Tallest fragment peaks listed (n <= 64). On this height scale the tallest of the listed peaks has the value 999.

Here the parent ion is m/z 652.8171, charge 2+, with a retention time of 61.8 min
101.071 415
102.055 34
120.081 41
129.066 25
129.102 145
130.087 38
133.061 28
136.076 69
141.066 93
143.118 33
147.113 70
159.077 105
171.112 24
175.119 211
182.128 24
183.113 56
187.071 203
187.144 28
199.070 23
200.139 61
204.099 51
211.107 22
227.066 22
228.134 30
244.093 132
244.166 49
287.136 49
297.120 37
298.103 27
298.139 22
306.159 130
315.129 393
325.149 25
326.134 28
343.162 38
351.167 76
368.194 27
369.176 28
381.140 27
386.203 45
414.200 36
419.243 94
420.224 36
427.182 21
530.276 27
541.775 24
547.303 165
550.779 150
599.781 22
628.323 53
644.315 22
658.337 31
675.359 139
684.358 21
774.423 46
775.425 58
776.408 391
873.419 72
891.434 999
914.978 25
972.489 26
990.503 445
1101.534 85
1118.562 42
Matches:
1. ADQVDTQQLMR - very high, 99%
Modified residues: none
Formula: C52H89N17O20S
Theoretical neutral mass: 1303.6190 Da
Matched intensity: 76%
Cleavages seen: 9 of 10
Protein's organism: Mus musculus
Neutral mass: 1303.620 Da
Residues the ladder does not order: A1-D2
Peak annotations: 175.119 y1, 306.159 y2, 419.243 y3, 547.303 y4, 675.359 y5, 776.408 y6, 891.434 y7, 990.503 y8, 1118.562 y9, 187.071 b2, 315.129 b3, 414.200 b4, 530.276 y4-NH3, 658.337 y5-NH3, 873.419 y7-H2O, 972.489 y8-H2O, 1101.534 y9-NH3, 550.779 y9-H2O²⁺, 297.120 b3-H2O, 298.103 b3-NH3, 159.077 a2, 287.136 a3, 386.203 a4, 200.139 internal QV-CO, 228.134 internal QV, 244.093 internal DQ, 343.162 internal DQV, 101.071 immonium Q

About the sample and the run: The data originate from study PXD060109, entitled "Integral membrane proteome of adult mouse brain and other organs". This sample is of Mus musculus origin. Sample details: genotype: wild type; material: kidney; extract: integral membrane fraction (carbonate-extracted); time: adult. Proteolysis: trypsin.